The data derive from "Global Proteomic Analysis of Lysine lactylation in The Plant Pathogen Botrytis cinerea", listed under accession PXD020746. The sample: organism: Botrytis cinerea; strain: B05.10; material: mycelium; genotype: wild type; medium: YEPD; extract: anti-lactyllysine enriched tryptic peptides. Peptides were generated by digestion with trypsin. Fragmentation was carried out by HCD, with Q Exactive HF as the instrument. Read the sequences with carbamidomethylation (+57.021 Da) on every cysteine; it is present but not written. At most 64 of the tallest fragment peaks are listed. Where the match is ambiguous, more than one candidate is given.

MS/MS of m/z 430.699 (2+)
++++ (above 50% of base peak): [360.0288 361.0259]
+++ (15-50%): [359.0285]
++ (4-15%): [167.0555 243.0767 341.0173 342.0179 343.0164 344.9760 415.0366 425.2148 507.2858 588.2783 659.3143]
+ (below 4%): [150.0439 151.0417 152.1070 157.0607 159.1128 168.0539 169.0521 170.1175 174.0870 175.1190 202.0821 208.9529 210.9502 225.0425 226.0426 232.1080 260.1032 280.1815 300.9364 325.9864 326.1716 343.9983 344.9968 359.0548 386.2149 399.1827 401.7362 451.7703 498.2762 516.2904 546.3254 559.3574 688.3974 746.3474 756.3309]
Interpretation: NSAYYSR
Est. probability: 90%
Not ruled out: none in contention
Chemical formula: C37H53N11O13
Intensity explained: 7%
Backbone bonds with an ion: 5 of 6
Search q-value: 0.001
Observed mass: 859.383 Da
Order not shown by the fragments: Y5-S6
Ion assignments: [(175.1190, "y1"), (425.2148, "y3"), (588.2783, "y4"), (659.3143, "y5"), (746.3474, "y6"), (202.0821, "b2"), (174.0870, "a2")]